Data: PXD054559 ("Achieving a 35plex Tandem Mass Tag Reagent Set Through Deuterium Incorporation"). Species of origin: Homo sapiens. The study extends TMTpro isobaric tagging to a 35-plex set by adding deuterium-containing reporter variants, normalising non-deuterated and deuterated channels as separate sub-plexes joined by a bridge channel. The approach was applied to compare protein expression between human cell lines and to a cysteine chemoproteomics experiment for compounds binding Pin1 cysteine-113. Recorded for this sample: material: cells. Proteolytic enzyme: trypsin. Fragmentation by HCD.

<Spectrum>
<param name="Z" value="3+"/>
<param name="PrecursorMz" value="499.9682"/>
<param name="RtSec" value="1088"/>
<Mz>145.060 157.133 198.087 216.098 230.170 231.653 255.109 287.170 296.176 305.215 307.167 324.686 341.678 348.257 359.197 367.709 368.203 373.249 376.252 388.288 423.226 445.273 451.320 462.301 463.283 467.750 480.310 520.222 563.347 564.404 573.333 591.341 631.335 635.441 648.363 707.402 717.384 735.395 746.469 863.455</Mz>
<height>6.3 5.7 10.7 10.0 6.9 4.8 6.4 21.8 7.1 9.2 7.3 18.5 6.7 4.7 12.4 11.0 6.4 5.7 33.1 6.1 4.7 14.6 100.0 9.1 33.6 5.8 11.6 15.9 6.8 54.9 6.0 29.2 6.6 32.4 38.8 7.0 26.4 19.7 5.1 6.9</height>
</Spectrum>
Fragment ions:
int(GS): 145.060
int(SQ-H2O): 198.087
int(SQ): 216.098
whole tag: 305.215
a1: 348.257
b1: 376.252
b2-H2O: 445.273
y1: 451.320
b2: 463.283
a3: 563.347
y2: 564.404
b3-H2O: 573.333
b3: 591.341
b4-NH3: 631.335
y3: 635.441
b4: 648.363
a5: 707.402
b5-H2O: 717.384
b5: 735.395
y4-NH3: 746.469
b6: 863.455
Top hit: (+304.21)-ASQGSQALK(+304.21) (very strong)
Modifications: a TMTpro tag on the N-terminus and a TMTpro tag on K9 | Formula: C52[13C]14H114N14[15N]4O20 | Calculated monoisotopic mass: 1496.8808 Da | Precursor mass error: +1.3 ppm | Bonds covered: 8 of 8 | Species: Homo sapiens | Measured neutral mass: 1496.883 Da